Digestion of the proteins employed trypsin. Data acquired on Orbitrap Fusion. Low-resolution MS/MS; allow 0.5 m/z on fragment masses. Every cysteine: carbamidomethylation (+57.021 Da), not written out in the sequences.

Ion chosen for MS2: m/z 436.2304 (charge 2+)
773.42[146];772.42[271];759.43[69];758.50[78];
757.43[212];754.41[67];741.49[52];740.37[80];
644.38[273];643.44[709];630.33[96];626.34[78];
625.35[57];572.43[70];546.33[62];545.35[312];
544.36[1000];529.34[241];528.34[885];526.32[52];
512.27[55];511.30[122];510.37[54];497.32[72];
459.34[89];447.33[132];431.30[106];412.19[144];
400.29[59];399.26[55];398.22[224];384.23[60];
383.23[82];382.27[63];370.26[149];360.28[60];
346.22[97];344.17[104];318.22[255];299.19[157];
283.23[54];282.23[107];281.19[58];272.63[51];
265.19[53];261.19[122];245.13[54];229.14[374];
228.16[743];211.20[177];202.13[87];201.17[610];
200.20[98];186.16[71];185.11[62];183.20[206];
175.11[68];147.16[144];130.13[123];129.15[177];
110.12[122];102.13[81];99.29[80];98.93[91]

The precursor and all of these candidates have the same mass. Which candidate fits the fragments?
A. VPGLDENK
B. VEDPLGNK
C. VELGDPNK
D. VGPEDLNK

Option B.

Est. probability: 0.99
Assignments: y1-H2O = 129.15 | y1 = 147.16 | a2 = 201.17 | b2-H2O = 211.20 | y2 = 261.19 | y3 = 318.22 | b3 = 344.17 | y4 = 431.30 | y5-H2O = 510.37 | y5-NH3 = 511.30 | y5-NH3 M+1 = 512.27 | a5 = 526.32 | y5 = 528.34 | y5 M+1 = 529.34 | y6-H2O = 625.35 | y6-NH3 = 626.34 | y6 = 643.44 | y6 M+1 = 644.38 | y7-H2O = 754.41 | y7 = 772.42 | y7 M+1 = 773.42